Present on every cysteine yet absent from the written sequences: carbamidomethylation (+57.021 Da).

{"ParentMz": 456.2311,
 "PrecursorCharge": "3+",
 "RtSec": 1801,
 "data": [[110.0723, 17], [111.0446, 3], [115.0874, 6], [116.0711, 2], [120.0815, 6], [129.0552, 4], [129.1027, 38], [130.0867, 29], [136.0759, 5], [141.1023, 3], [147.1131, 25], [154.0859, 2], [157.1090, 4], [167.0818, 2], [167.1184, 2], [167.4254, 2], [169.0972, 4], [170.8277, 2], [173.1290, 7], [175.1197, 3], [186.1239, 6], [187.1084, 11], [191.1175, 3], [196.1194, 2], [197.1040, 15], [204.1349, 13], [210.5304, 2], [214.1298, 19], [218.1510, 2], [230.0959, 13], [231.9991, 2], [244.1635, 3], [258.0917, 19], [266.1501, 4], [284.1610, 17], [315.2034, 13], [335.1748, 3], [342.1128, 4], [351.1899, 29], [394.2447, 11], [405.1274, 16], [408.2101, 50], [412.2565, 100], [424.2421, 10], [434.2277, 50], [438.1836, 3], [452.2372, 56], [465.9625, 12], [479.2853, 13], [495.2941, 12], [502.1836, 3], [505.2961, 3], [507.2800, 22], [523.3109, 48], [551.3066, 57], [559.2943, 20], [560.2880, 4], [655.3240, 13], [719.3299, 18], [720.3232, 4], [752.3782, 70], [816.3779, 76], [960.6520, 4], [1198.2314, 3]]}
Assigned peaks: 110.07 -> imm H | 129.10 -> y1-H2O | 130.09 -> y1-NH3 | 141.10 -> int(PA-CO) | 147.11 -> y1 | 169.10 -> int(PA) | 196.12 -> b2-H2O | 197.10 -> b2-NH3 | 214.13 -> b2 | 218.15 -> y2 | 230.10 -> int(PC-CO) | 258.09 -> int(PC) | 266.15 -> int(PPA) | 315.20 -> y3 | 351.19 -> b3 | 394.24 -> y4-H2O | 405.13 -> int(PCM(ox)) | 412.26 -> y4 | 424.24 -> a4 | 434.23 -> b4-H2O | 452.24 -> b4 | 495.29 -> y5-CH4SO | 502.18 -> int(PCM(ox)P) | 523.31 -> a5 | 551.31 -> b5 | 559.29 -> y5 | 655.32 -> y11²⁺ | 719.33 -> y6 | 752.38 -> y7-CH4SO | 816.38 -> y7
Hits:
  GRHTVPCM(ox)PPAK 99%
PTMs: oxidation on M8 | Precursor mass error: +5.0 ppm | Matched intensity: 77% | From protein: Targeting protein for Xklp2 (TPX2, Q9ULW0) | Residues: 192-203 | Species: Homo sapiens | Observed mass: 1365.671 Da | Order not fixed by the main ion series: none

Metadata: The sample was sourced from Homo sapiens. enzyme=trypsin. The technique used to fragment the peptides was HCD.